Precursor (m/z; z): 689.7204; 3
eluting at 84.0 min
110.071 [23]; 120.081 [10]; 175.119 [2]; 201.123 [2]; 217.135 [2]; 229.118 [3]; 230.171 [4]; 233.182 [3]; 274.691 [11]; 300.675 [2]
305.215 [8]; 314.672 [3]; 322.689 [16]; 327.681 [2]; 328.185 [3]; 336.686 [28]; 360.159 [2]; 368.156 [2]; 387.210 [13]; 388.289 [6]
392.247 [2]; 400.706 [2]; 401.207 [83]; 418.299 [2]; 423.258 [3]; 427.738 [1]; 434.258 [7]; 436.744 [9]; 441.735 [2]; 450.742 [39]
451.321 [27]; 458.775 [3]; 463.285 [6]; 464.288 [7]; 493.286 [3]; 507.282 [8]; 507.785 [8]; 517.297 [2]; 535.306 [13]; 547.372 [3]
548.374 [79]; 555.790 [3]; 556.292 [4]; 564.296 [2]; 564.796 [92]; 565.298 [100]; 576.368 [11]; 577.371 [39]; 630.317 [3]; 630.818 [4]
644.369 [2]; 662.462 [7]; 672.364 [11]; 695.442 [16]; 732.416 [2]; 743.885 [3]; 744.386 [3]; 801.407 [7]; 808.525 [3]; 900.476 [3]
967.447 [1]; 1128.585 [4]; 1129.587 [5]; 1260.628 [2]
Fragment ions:
110.071	H immonium
120.081	F immonium
201.123	internal EV-CO
229.118	internal EV
274.691	y2++
305.215	whole tag
327.681	b3-H2O++
328.185	internal VLD
336.686	b3++
360.159	internal LDM
368.156	internal THE
401.207	b4++
434.258	b1
441.735	b5-H2O++
450.742	b5++
451.321	y1
507.282	b6++
507.785	b6++ M+1
517.297	b2-H2O
535.306	b2
548.374	y2
555.790	b7-H2O++
556.292	b7-H2O++ M+1
564.796	b7++
565.298	b7++ M+1
630.317	b8++
644.369	a3
672.364	b3
695.442	y3
801.407	b4
808.525	y4
900.476	b5
1128.585	b7
1129.587	b7 M+1
Sequences that fit:
1) [TMTpro]-ETHEVLDMLFPK[TMTpro]	very high, 99%
Mods: a TMTpro tag on the N-terminus and a TMTpro tag on K12
Precursor mass error: +1.3 ppm
Share of listed intensity explained: 79%
Backbone bonds with an ion: 11 of 11
Protein: RUS family member 1 (RUSF1, Q96GQ5)
Location: 422-433
Protein's organism: Homo sapiens
Stretches of unproven order: none

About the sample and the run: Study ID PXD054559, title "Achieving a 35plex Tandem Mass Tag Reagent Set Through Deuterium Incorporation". The analysed material came from Homo sapiens. Sample details: material: cells. Digestion: trypsin. Method used for fragmentation: HCD.